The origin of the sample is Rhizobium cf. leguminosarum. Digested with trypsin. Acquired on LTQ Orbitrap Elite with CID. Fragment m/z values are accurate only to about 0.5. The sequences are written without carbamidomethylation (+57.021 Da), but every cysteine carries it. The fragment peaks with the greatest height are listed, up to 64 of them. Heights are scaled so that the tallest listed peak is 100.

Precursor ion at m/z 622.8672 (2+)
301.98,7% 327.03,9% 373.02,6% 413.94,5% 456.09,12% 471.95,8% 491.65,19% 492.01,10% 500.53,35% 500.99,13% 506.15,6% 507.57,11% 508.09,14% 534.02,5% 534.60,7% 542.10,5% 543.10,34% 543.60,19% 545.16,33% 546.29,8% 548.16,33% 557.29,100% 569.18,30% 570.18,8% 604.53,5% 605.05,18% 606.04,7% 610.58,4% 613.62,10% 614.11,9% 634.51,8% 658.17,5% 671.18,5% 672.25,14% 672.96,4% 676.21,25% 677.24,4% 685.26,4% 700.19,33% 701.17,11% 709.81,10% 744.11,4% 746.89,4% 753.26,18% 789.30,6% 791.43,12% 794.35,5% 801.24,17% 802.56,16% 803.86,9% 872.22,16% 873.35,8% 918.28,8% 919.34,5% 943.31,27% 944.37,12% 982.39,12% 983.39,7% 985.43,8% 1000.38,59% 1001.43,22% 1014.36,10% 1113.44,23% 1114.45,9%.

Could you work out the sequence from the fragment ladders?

Precursor record: m/z 622.8672 | charge 2+ | neutral mass 1243.720 Da.

Start at 19.018 (water plus a proton) and follow the y series from the C-terminus:
y 301.98: +282.96 = a gap that could be P + W
y 373.02: +71.04 = A
y 545.16: +172.14 = a gap that could be A + T, or D + G
y 676.21: +131.05 = M
y 789.30: +113.09 = L/I
y 918.28: +128.98 = E
What is left from the last y ion to MH+: 326.45 = perhaps Y + Y

b-ion series, N-terminus onward, starting at 1.007 (a proton):
b 327.03: +326.02 = perhaps Y + Y
b 456.09: +129.06 = E
b 569.18: +113.09 = L/I
b 700.19: +131.01 = M
b 801.24: +101.05 = T
b 872.22: +70.98 = A
b 943.31: +71.09 = A
b 1000.38: +57.07 = G
b 1113.44: +113.06 = L/I
Last b ion to MH+ minus water: 113.28 = L/I

What the steps support is <326.02>ELMTAAGLL; they leave the rest open. Read L as L or I.

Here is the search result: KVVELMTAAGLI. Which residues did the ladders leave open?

- KVV: calculated 326.232, observed 326.02
The whole peptide comes to 1243.721 Da, against 1243.720 measured.

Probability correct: 99%
Fragment annotation:
* 557.29 = b11++
* 1000.38 = b10
* 500.53 = b10++
* 700.19 = b6
* 545.16 = y6
* 569.18 = b5
* 943.31 = b9
* 676.21 = y7
* 1113.44 = b11
* 1001.43 = b10 isotope
* 801.24 = b7
* 872.22 = b8
* 672.25 = a6
* 982.39 = b10-H2O
* 456.09 = b4
* 944.37 = b9 isotope
* 701.17 = b6 isotope
* 613.62 = parent-H2O++
* 1114.45 = b11 isotope
* 327.03 = b3
* 570.18 = b5 isotope
* 546.29 = y6 isotope
* 918.28 = y9
* 873.35 = b8 isotope
* 301.98 = y3
* 789.30 = y8
* 373.02 = y4
* 919.34 = y9 isotope
* 658.17 = y7-H2O
* 677.24 = y7 isotope